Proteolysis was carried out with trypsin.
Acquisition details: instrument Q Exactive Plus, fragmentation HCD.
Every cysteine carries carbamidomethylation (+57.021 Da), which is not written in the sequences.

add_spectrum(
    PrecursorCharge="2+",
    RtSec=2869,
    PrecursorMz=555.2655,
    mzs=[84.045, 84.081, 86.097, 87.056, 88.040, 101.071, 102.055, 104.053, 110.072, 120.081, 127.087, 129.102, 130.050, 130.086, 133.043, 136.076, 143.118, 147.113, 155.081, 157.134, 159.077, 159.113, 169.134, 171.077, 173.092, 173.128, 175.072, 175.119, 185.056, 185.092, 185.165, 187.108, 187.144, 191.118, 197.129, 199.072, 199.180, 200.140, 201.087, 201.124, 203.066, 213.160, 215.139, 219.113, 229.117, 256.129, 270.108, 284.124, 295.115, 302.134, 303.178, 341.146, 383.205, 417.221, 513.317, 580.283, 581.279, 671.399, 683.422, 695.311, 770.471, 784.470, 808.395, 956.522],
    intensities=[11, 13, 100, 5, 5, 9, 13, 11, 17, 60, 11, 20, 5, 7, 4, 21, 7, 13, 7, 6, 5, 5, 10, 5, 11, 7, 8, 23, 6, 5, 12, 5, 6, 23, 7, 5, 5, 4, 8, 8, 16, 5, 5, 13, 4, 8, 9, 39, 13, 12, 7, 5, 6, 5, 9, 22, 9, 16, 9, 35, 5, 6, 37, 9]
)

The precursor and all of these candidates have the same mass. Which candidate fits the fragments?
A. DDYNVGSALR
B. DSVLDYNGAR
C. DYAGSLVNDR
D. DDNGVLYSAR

Answer: B

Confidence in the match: high
Peak identities:
immonium L/I 86.097
immonium N 87.056
a1 88.040
immonium Y 136.076
int. SV-CO 159.113
a2 175.072
y1 175.119
b2-H2O 185.056
int. VL-CO 185.165
int. SV 187.108
int. LD-CO 201.124
b2 203.066
int. VL 213.160
int. LD 229.117
b3-H2O 284.124
b3 302.134
y3 303.178
y4 417.221
y5 580.283
y6 695.311
y7 808.395